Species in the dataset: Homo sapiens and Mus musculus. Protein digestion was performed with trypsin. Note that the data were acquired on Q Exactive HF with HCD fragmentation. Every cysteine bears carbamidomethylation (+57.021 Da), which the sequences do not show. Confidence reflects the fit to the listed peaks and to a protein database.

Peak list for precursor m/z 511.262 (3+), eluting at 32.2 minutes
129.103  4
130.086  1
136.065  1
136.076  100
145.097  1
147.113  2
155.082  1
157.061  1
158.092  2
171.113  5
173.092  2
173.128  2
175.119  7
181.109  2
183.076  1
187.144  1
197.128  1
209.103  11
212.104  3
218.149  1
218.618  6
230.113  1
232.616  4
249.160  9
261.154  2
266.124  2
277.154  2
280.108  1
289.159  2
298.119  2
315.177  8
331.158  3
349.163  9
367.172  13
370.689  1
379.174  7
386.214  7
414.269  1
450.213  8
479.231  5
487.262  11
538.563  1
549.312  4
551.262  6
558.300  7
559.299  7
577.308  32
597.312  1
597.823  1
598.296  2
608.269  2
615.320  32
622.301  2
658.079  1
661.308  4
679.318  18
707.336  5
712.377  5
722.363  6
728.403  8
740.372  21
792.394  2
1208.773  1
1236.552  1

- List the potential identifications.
  HAGTPLYLGATAGM(+15.99)R (secure)

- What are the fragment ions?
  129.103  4 none
130.086  1 none
136.065  1 none
136.076  100 immonium Y
145.097  1 int AT-CO
147.113  2 none
155.082  1 int AT-H2O
157.061  1 none
158.092  2 y1-NH3
171.113  5 int LG
173.092  2 int AT
173.128  2 none
175.119  7 y1
181.109  2 a2
183.076  1 none
187.144  1 none
197.128  1 none
209.103  11 b2
212.104  3 int AGT-H2O
218.149  1 none
218.618  6 none
230.113  1 int AGT
232.616  4 b5 2+
249.160  9 int LY-CO
261.154  2 none
266.124  2 b3
277.154  2 int LY
280.108  1 none
289.159  2 b6 2+
298.119  2 none
315.177  8 y3-CH4SO
331.158  3 y7-H2O 2+
349.163  9 b4-H2O
367.172  13 b4
370.689  1 b7 2+
379.174  7 y3
386.214  7 y4-CH4SO
414.269  1 none
450.213  8 y4
479.231  5 none
487.262  11 y5-CH4SO
538.563  1 none
549.312  4 a6
551.262  6 y5
558.300  7 y6-CH4SO
559.299  7 b6-H2O
577.308  32 b6
597.312  1 none
597.823  1 none
598.296  2 none
608.269  2 none
615.320  32 y7-CH4SO
622.301  2 y6
658.079  1 none
661.308  4 y7-H2O
679.318  18 y7
707.336  5 none
712.377  5 a7
722.363  6 b7-H2O
728.403  8 y8-CH4SO
740.372  21 b7
792.394  2 y8
1208.773  1 none
1236.552  1 none